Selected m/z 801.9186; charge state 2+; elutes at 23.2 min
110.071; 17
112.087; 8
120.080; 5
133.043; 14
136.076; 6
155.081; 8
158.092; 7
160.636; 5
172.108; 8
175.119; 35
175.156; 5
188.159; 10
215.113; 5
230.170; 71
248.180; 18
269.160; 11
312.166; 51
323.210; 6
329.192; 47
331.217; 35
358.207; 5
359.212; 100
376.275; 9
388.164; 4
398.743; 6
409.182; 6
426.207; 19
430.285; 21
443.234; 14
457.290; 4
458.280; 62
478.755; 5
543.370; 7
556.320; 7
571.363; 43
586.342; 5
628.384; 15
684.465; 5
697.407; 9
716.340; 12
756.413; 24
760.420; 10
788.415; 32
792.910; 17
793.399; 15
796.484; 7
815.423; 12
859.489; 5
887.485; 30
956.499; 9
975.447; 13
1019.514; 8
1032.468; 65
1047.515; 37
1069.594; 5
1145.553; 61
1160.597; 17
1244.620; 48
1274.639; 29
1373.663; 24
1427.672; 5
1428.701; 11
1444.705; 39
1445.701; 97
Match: (+229.16)-EVLGC(+57.02)VC(+57.02)INPGR (near certain)
Mods: a TMT 6/10/11-plex tag on the N-terminus, carbamidomethylation on C5 and carbamidomethylation on C7
Chemical formula: C64[13C]4H116N19[15N]O20S2
Bond coverage: 10 of 11
From protein: DNA polymerase alpha subunit B (POLA2, A0A8V0XAW7)
Protein positions: 564-575
Identified fragments:
110.071; 17 ?
112.087; 8 Imm-R-17
120.080; 5 ?
133.043; 14 Imm-C(cam)
136.076; 6 ?
155.081; 8 internal-PG
158.092; 7 y_1-17
160.636; 5 ?
172.108; 8 ?
175.119; 35 y_1
175.156; 5 ?
188.159; 10 ?
215.113; 5 y_2-17
230.170; 71 whole tag
248.180; 18 ?
269.160; 11 ?
312.166; 51 y_3-17
323.210; 6 ?
329.192; 47 y_3
331.217; 35 a_1
358.207; 5 ?
359.212; 100 b_1
376.275; 9 ?
388.164; 4 internal-C(+57.02)IN
398.743; 6 ?
409.182; 6 ?
426.207; 19 y_4-17
430.285; 21 a_2
443.234; 14 y_4
457.290; 4 ?
458.280; 62 b_2
478.755; 5 ?
543.370; 7 a_3
556.320; 7 y_5
571.363; 43 b_3
586.342; 5 ?
628.384; 15 b_4
684.465; 5 ?
697.407; 9 ?
716.340; 12 ?
756.413; 24 ?
760.420; 10 a_5
788.415; 32 b_5
792.910; 17 parent-18^2
793.399; 15 parent-17^2
796.484; 7 ?
815.423; 12 y_7
859.489; 5 a_6
887.485; 30 b_6
956.499; 9 ?
975.447; 13 y_8
1019.514; 8 a_7
1032.468; 65 y_9
1047.515; 37 b_7
1069.594; 5 ?
1145.553; 61 y_10
1160.597; 17 b_8
1244.620; 48 y_11
1274.639; 29 b_9
1373.663; 24 ?
1427.672; 5 ?
1428.701; 11 b_11
1444.705; 39 ?
1445.701; 97 ?

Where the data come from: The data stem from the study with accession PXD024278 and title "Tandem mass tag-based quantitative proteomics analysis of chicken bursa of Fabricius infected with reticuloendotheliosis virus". Species sampled: Gallus gallus. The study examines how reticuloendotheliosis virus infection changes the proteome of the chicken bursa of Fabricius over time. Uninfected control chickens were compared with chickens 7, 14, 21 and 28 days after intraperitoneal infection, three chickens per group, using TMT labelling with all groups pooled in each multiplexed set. The digest was prepared with trypsin. Acquisition details: instrument Q Exactive Plus, fragmentation HCD.